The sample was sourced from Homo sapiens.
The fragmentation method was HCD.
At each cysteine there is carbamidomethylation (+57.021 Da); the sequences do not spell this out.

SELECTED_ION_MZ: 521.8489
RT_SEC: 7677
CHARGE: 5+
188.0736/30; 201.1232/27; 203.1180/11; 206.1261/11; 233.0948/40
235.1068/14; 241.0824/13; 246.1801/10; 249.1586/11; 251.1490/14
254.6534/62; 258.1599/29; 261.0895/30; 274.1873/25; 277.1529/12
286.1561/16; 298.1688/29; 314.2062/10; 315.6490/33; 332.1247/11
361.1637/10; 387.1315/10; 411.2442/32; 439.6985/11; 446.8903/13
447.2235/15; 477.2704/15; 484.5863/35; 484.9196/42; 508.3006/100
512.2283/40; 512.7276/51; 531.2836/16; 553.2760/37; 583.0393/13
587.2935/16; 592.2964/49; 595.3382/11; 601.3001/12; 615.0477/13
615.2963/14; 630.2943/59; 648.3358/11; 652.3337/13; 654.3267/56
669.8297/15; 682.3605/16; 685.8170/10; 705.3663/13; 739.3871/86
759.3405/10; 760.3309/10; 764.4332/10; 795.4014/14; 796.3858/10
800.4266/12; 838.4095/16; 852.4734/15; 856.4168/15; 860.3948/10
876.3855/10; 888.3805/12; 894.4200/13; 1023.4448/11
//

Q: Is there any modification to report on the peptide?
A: Modifications to report: none.

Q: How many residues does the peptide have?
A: It has 23 residues.

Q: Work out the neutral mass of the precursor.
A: 2604.208 Da. Working: subtract the proton mass 1.00728 from the m/z, then multiply by 5.

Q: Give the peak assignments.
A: 206.1261 = y(3)^2, 233.0948 = a(2), 235.1068 = int. FS, 251.1490 = int. HI, 254.6534 = y(4)^2, 261.0895 = b(2), 274.1873 = y(2), 298.1688 = y(5)^2, 411.2442 = y(3), 446.8903 = y(12)^3, 447.2235 = y(12)^3+i, 484.5863 = y(13)^3, 484.9196 = y(13)^3+i, 508.3006 = y(4), 592.2964 = y(11)-18^2, 595.3382 = y(5), 601.3001 = y(11)^2, 669.8297 = y(12)^2, 682.3605 = y(6), 739.3871 = y(7), 760.3309 = b(13)^2, 852.4734 = y(8)

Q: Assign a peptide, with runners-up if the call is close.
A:
1) MEENEGHIVDIHDFSLGSSPHVR - very high
Probable second peptide in the scan: SILYVVEEPECPK, 3+, precursor 521.60. Ions: 201.1232 = b(2), 314.2062 = b(3), 477.2704 = b(4), 630.2943 = y(5), 888.3805 = y(7)